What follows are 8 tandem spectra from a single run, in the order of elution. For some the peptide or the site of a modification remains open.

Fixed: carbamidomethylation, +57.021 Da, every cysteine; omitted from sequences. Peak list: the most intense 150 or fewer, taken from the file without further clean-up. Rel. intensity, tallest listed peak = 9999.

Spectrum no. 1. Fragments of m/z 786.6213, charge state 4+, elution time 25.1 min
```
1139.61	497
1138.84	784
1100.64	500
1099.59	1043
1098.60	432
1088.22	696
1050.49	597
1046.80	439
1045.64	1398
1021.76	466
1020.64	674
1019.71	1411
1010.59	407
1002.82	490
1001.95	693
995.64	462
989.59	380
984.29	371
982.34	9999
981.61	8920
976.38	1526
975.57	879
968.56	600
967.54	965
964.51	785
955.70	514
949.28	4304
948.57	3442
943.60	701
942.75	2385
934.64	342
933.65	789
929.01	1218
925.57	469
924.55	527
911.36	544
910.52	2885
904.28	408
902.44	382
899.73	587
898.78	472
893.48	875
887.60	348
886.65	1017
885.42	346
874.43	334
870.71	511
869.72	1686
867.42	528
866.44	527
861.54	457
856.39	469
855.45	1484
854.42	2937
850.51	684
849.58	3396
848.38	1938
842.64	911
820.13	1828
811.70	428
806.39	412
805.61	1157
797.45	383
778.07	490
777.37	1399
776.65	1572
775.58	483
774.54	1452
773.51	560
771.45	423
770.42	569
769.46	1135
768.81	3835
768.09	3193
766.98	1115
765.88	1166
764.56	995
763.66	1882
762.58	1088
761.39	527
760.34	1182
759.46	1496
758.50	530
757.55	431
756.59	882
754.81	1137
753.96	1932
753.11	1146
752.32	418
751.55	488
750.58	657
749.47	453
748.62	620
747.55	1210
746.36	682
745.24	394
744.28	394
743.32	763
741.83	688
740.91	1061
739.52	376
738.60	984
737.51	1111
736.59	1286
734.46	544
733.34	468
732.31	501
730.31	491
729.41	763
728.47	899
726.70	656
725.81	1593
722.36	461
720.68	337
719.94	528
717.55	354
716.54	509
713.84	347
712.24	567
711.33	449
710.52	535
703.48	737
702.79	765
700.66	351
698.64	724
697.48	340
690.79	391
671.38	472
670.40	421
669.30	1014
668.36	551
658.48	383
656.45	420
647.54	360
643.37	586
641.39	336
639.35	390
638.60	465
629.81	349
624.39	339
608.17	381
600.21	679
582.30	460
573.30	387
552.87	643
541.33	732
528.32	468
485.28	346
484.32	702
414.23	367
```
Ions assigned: 981.61 -> y25+++, 948.57 -> y24+++, 854.42 -> y8, 820.13 -> y14++, 869.72 -> y15++, 855.45 -> y8 M+1, 1019.71 -> b17++, 1045.64 -> y18++, 886.65 -> y22+++, 967.54 -> y9, 600.21 -> b6, 968.56 -> y9 M+1, 866.44 -> b8, 797.45 -> y7, 414.23 -> b4
Candidates:
* AKVDADEHWSHQVNEYQHLGSQHQAAR selected as M+2 - 90%
Stretches of unproven order: A1-K2, E7-H8, S10-Q12, N14-Q17, S21-R27

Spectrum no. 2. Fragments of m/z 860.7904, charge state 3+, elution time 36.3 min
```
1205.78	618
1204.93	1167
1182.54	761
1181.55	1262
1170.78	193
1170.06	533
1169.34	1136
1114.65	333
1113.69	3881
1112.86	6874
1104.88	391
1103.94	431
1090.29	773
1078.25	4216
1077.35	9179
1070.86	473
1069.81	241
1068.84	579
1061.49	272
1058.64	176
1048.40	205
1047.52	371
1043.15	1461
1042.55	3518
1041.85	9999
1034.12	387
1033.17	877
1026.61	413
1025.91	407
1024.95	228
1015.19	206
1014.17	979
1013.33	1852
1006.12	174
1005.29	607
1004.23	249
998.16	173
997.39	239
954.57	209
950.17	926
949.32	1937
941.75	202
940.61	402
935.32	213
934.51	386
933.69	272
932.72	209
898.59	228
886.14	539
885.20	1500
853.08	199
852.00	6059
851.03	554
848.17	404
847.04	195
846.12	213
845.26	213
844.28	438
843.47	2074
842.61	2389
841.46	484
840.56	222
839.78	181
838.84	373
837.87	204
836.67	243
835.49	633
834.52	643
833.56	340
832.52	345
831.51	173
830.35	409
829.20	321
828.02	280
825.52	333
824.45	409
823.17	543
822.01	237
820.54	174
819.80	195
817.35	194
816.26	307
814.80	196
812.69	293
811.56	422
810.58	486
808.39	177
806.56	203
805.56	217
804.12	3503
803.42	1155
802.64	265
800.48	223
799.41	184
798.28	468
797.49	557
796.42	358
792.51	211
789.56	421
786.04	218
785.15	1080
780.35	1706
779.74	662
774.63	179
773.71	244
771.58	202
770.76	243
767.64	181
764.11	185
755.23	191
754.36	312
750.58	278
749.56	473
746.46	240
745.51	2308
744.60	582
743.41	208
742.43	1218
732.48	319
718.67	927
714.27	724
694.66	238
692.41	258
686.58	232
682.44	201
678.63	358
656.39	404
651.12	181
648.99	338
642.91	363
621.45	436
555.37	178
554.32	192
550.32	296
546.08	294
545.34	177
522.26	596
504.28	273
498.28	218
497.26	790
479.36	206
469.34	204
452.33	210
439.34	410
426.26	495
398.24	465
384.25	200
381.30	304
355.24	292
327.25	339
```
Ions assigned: 1041.85 -> y20++, 1077.35 -> y21++, 1112.86 -> y22++, 949.32 -> y18++, 1013.33 -> b22++ or y19++, 885.20 -> y17++, 1204.93 -> y24++, 803.42 -> y24+++, 1169.34 -> y23++, 785.15 -> y15++, 718.67 -> y21+++, 497.26 -> b6, 426.26 -> b5, 934.51 -> y8, 355.24 -> b4, 498.28 -> b6 M+1, 935.32 -> y8 M+1, 682.44 -> b8
Candidates:
* AVALAAGQQTVAAAAGHRPPVSDTYR selected as M+2 - 98%
Stretches of unproven order: A1-V2, G7-Q8, T10-V11, A12-R18, P19-R26

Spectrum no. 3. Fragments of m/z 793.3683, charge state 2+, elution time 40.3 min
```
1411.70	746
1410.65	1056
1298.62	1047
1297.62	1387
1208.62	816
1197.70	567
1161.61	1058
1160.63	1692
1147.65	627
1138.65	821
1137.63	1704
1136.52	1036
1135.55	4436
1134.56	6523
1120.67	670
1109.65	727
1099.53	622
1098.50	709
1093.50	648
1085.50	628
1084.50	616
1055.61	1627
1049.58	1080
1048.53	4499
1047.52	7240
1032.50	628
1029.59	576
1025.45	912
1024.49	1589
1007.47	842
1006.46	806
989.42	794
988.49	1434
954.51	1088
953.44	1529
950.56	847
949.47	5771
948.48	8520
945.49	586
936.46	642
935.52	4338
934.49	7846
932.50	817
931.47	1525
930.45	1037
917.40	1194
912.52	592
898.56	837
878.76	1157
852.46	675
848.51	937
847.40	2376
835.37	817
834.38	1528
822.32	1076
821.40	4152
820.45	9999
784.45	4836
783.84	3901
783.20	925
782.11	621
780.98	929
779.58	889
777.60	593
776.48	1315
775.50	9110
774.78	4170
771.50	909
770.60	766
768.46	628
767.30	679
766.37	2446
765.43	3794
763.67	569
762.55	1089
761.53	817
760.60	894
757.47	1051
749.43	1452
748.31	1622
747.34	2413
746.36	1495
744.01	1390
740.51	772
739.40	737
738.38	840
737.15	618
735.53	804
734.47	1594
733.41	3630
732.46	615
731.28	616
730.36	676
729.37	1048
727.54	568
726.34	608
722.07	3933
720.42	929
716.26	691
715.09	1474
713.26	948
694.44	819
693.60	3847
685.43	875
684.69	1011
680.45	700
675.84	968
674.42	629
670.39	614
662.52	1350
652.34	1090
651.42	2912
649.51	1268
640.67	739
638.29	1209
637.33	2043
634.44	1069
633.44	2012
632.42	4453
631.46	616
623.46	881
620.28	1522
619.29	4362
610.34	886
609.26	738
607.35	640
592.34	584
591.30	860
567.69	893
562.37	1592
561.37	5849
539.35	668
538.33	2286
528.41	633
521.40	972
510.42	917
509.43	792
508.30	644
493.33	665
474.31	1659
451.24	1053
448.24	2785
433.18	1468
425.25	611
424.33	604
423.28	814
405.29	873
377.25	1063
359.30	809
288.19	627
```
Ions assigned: 820.45 -> y8, 948.48 -> y9, 1134.56 -> y10, 561.37 -> y5, 949.47 -> y9 M+1, 632.42 -> y6, 1135.55 -> y10 M+1, 619.29 -> b5-H2O, 821.40 -> y8 M+1, 783.84 -> parent-H2O++, 765.43 -> b6, 733.41 -> y7, 766.37 -> b6 M+1, 747.34 -> b6-H2O, 637.33 -> b5, 633.44 -> y6 M+1, 474.31 -> y4, 734.47 -> y7 M+1, 562.37 -> y5 M+1, 1024.49 -> b9, 953.44 -> b8, 834.38 -> b7-H2O, 931.47 -> y9-NH3, 620.28 -> b5-H2O M+1, 433.18 -> b4-H2O, 1297.62 -> y11, 649.51 -> y11++, 954.51 -> b8 M+1, 1410.65 -> b13, 451.24 -> b4, 1298.62 -> y11 M+1, 930.45 -> y9-H2O, 1025.45 -> b9 M+1, 1007.47 -> b9-NH3, 932.50 -> y9-NH3 M+1, 423.28 -> a4, 359.30 -> y3, 1006.46 -> b9-H2O, 1411.70 -> b13 M+1, 609.26 -> a5, 852.46 -> b7, 1093.50 -> b10-H2O
Candidates:
* ESAYWQSTASDAIR selected as M+1 - 99%
Stretches of unproven order: E1-A3, A12-I13

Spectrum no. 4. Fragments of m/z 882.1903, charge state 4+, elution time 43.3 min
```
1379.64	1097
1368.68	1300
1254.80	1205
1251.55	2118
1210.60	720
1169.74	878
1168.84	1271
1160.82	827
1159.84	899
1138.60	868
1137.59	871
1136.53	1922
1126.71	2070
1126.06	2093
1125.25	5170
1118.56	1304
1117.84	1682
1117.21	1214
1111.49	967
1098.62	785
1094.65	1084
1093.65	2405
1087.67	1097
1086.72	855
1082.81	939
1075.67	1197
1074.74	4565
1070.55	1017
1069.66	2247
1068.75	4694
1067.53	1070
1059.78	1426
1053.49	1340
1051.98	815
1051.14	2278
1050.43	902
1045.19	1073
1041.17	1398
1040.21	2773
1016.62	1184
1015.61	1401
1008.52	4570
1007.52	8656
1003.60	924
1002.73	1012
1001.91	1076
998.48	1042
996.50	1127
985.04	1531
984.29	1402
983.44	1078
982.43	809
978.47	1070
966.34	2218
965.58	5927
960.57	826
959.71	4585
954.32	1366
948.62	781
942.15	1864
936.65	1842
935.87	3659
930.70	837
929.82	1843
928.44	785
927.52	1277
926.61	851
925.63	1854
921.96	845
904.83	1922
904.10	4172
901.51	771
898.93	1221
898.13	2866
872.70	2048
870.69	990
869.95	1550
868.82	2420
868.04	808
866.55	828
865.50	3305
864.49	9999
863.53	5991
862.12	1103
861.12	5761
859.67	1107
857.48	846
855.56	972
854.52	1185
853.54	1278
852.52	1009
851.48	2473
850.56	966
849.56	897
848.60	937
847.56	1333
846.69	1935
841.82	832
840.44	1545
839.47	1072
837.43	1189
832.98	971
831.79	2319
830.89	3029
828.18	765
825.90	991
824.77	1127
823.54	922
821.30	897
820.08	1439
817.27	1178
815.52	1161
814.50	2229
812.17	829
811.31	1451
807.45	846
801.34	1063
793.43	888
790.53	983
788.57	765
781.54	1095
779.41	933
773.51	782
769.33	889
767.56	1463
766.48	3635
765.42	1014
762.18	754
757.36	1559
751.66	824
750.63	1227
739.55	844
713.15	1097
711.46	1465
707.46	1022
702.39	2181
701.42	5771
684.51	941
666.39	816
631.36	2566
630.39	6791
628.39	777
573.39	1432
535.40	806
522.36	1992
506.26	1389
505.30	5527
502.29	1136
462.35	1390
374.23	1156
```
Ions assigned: 630.39 -> y7, 965.58 -> b28+++, 701.42 -> y8, 1125.25 -> b21++, 1068.75 -> b20++, 904.10 -> b26+++, 1040.21 -> b19++, 631.36 -> y7 M+1, 814.50 -> y9, 702.39 -> y8 M+1, 573.39 -> y6, 1015.61 -> y11, 1168.84 -> b22++, 1254.80 -> b24++, 815.52 -> y9 M+1, 374.23 -> y4, 502.29 -> y5, 983.44 -> b18++, 901.51 -> y10, 828.18 -> y18-H2O++, 1210.60 -> b12
Candidates:
* KNTPGADNVIISTHCQNDLGLSTANSLAGAQAGAR selected as M+3 - 80%
* KNTPGADNVIISTHCQNDLGLSTAN(+0.98)SLAGAQAGAR selected as M+2 - 10%
The 1 Da shift has two readings: isotope or deamidation.

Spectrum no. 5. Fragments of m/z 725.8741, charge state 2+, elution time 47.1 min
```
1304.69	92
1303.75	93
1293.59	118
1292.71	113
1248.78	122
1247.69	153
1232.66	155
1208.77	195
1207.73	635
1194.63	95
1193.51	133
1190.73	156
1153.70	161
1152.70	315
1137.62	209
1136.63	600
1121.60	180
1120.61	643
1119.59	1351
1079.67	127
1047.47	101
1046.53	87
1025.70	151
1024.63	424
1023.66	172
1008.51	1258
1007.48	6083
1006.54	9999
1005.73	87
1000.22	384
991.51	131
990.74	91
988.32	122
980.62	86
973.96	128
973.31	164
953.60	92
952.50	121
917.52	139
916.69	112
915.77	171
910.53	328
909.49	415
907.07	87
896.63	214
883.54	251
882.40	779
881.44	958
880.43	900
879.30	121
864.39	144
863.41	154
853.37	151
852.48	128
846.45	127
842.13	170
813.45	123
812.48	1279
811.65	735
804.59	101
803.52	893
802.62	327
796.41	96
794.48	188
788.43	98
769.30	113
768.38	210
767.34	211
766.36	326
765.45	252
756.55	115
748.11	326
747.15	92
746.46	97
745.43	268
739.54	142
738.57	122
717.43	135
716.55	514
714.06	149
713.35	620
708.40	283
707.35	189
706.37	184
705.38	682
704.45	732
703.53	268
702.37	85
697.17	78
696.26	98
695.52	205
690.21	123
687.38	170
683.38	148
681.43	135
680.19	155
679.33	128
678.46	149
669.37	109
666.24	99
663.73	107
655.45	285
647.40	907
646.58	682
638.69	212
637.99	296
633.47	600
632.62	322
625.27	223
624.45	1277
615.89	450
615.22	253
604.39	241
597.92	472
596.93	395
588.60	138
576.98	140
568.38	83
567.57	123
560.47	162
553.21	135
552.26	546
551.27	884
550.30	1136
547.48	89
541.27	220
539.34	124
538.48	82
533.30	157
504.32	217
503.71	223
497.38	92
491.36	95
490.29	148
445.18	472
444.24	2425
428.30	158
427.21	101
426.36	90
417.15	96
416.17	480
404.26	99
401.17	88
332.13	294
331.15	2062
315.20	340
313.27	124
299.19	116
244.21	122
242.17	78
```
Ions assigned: 1006.54 -> y10, 1007.48 -> y10 M+1, 444.24 -> b4, 331.15 -> b3, 1119.59 -> y11, 624.45 -> y12++, 1120.61 -> y11 M+1, 716.55 -> parent-H2O++, 416.17 -> a4, 445.18 -> b4 M+1, 909.49 -> y9, 745.43 -> b7, 604.39 -> y6, 541.27 -> b5, 746.46 -> b7 M+1
Candidates:
* AMQLPGFTAESVAK selected as M+1 - 99%
Stretches of unproven order: A1-M2, G6-F7, A9-K14

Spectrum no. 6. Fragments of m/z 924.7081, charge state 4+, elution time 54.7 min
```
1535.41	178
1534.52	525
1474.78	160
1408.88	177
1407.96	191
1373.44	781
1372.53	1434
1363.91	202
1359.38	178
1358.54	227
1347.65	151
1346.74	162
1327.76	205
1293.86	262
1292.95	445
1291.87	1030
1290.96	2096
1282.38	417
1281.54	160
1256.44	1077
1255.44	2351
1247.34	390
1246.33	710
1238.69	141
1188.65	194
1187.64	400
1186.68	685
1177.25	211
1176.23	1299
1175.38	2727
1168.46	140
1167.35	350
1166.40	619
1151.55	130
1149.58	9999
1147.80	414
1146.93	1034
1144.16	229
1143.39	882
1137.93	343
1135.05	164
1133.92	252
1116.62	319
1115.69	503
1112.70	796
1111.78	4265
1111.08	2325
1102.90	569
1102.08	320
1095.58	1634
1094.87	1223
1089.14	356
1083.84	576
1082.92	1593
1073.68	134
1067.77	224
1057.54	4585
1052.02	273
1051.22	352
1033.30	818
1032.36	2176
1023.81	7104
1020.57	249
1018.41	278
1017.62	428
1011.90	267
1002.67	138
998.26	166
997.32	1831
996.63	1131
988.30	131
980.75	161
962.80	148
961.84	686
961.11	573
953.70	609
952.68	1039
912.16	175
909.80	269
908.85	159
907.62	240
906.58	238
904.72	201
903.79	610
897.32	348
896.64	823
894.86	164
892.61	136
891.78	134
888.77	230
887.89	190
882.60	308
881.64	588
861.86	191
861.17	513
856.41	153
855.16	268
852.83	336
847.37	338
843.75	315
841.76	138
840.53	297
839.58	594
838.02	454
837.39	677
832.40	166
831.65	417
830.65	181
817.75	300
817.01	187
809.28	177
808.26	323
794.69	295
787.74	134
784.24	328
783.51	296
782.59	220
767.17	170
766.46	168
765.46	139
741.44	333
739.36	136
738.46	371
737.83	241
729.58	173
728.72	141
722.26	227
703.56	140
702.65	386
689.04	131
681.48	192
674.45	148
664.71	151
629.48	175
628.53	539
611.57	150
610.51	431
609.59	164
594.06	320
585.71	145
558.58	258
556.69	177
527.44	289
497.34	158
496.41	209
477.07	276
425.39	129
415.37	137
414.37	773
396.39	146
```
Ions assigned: 1149.58 -> y32+++, 1023.81 -> y29+++, 1057.54 -> y30+++, 1111.78 -> y10, 1175.38 -> y23++, 1255.44 -> y24++, 1111.08 -> y21++, 1032.36 -> y19++, 1290.96 -> y25++, 1082.92 -> y20++, 1372.53 -> y26++, 996.63 -> y18++, 1146.93 -> y22++, 1143.39 -> y32-H2O+++, 1112.70 -> y10 M+1, 881.64 -> y8, 961.11 -> y17++, 882.60 -> y8 M+1, 527.44 -> b4, 496.41 -> y4, 1327.76 -> y12
Candidates:
* IHYITPN(+0.98)IYACGAGTAADLEHVTDMVSGQLALHR - 40%
* IHYITPNIYACGAGTAADLEHVTDMVSGQLALHR selected as M+1 - 40%
* IHYITPNIYACGAGTAADLEHVTDMVSGQ(+0.98)LALHR - 5%
The 1 Da shift has two readings: isotope or deamidation.

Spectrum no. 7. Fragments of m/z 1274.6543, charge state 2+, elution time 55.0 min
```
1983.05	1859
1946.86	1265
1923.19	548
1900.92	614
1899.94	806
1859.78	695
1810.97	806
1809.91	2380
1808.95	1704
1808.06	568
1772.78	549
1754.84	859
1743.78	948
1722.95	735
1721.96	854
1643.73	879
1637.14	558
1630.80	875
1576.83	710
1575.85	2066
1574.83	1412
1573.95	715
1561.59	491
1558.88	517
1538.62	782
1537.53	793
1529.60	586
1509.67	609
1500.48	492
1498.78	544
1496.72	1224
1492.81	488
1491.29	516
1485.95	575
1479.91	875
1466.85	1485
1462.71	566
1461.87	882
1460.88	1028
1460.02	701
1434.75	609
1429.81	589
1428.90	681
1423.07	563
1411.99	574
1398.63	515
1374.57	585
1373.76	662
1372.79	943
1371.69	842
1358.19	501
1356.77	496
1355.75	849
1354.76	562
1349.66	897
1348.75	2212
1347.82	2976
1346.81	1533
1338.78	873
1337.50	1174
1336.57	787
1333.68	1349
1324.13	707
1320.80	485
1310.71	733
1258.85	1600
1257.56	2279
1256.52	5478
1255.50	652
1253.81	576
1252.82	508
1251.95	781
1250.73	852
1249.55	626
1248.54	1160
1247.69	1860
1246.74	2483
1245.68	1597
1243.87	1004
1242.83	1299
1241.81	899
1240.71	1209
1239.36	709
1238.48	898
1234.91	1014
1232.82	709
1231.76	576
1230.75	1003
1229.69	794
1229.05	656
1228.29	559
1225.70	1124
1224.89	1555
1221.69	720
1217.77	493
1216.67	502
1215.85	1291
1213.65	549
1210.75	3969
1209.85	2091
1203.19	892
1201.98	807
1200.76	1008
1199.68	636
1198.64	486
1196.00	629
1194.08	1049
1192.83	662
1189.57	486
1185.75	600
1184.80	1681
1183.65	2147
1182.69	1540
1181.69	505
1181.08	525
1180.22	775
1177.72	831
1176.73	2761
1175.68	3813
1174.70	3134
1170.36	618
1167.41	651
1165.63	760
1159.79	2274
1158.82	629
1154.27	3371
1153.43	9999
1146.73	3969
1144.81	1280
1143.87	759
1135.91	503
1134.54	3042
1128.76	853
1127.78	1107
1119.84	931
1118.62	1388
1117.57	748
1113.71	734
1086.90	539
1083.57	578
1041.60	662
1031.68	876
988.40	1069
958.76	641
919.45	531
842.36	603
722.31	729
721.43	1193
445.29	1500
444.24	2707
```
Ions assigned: 1153.43 -> y22++, 1175.68 -> y11, 1347.82 -> y13, 1176.73 -> y11 M+1, 444.24 -> y4, 1246.74 -> y12, 1348.75 -> y13 M+1, 1209.85 -> y23++, 1247.69 -> y12 M+1, 1808.95 -> y17, 1182.69 -> b11-NH3, 1574.83 -> y15, 1118.62 -> y10, 721.43 -> b7-NH3, 1460.88 -> y14, 1461.87 -> y14 M+1, 1721.96 -> y16, 1371.69 -> b13, 1899.94 -> b18-NH3, 1229.69 -> y12-NH3, 1722.95 -> y16 M+1, 722.31 -> b7-NH3 M+1, 1428.90 -> b14, 1199.68 -> b11, 1900.92 -> b18-NH3 M+1, 1429.81 -> b14 M+1, 1354.76 -> b13-NH3, 1181.69 -> b11-H2O
Candidates:
* QLPDGNISFNLTAGPEN(+0.98)FSVPVTK selected as M+2 - 40%
* QLPDGNISFN(+0.98)LTAGPENFSVPVTK selected as M+2 - 30%
* something unlisted - 30%

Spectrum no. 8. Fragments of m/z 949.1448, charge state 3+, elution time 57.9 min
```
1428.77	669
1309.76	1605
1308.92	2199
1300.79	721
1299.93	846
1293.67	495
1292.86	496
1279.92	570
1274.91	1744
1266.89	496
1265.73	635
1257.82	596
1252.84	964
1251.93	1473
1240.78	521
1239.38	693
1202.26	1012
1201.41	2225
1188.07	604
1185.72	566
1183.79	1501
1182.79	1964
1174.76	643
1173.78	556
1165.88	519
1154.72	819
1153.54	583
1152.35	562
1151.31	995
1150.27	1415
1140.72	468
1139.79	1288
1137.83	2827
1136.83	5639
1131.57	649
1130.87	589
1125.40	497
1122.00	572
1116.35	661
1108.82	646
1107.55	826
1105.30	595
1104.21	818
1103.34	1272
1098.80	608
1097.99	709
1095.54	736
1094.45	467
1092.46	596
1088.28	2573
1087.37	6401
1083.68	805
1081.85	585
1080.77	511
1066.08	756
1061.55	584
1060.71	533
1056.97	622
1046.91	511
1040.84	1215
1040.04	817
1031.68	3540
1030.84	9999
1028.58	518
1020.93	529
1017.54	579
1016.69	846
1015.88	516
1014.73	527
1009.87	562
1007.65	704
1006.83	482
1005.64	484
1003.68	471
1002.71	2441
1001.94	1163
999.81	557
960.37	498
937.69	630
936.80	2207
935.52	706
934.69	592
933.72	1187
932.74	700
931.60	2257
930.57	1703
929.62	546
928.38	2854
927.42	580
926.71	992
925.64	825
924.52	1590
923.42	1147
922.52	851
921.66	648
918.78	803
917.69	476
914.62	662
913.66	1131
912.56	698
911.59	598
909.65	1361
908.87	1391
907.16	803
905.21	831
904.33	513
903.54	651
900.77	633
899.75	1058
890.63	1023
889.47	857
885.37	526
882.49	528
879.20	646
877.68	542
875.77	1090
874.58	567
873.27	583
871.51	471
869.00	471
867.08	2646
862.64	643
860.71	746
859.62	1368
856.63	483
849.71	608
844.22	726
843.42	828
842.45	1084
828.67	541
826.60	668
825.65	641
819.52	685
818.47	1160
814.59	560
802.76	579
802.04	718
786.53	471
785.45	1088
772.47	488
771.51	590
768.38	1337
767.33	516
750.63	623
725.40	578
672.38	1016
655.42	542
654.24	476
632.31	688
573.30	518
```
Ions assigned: 1030.84 -> y18++, 1087.37 -> y19++, 1136.83 -> y20++, 1201.41 -> y21++, 1308.92 -> y23++, 924.52 -> b9-NH3, 1251.93 -> y22++, 908.87 -> y15++, 859.62 -> y14++, 768.38 -> b7-NH3, 1139.79 -> y9, 1001.94 -> y17++, 818.47 -> y6, 923.42 -> b9-H2O, 785.45 -> b7, 842.45 -> b8, 672.38 -> b6, 889.47 -> y7, 925.64 -> b9-NH3 M+1, 632.31 -> y5, 819.52 -> y6 M+1, 1028.58 -> b10, 573.30 -> b5, 786.53 -> b7 M+1, 1140.72 -> y9 M+1
Candidates:
* DINTEVLGVSVDSQFTHLAWIQTDR selected as M+1 - 98%
Stretches of unproven order: D1-I2, V9-S10, D12-T16, H17-L18, I21-R25

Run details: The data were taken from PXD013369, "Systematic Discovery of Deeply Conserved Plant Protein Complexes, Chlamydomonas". Source organism: Chlamydomonas reinhardtii. Sample conditions: run type: fraction series; material: whole cells; fraction: 50. The digesting enzyme was trypsin. Fragmentation method: CID. Low-resolution MS/MS; allow 0.5 m/z on fragment masses.